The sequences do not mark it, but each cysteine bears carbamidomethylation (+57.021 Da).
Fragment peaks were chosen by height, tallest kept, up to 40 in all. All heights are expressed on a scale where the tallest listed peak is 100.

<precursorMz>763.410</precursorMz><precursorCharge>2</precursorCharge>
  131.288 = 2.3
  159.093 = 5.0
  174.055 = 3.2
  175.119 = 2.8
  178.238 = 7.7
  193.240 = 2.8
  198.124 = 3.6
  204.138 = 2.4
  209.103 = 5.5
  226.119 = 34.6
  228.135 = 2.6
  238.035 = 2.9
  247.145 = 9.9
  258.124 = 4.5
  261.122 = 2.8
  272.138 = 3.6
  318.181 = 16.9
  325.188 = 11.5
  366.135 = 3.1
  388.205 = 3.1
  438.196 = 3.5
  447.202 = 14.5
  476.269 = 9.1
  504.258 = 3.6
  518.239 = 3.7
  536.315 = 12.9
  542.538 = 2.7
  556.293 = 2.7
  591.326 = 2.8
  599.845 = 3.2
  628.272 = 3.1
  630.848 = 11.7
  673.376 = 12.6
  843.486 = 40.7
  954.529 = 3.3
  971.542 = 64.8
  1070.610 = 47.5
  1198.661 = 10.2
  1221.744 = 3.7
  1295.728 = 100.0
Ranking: {"ETPQVQGLHTFIR": 0.99}
Chemical formula: C68H108N20O20; Share of listed intensity explained: 73%; Cleavages seen: 8 of 12; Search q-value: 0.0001; Observed mass: 1524.805 Da; Residues the ladder does not order: E1-T2, G7-L8, T10-I12
Peak identities: 175.119: y1; 536.315: y4; 673.376: y5; 843.486: y7; 971.542: y8; 1070.610: y9; 1198.661: y10; 599.845: y10²⁺; 1295.728: y11; 954.529: y8-NH3; 591.326: y10-NH3²⁺; 438.196: b4-H2O; 198.124: internal PQ-CO; 226.119: internal PQ; 228.135: internal QV; 325.188: internal PQV

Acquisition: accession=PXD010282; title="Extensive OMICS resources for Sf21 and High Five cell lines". Species listed for the study: Spodoptera frugiperda and Trichoplusia ni. Recorded for this sample: strain: High Five; material: cells; extract: tryptic peptides, high pH reversed-phase prefractionated; method: MaxQuant Andromeda peak list, HCD FTMS. The peptides result from digestion with trypsin. Processing: isotope clusters collapsed and converted to charge 1; other peaks left as measured.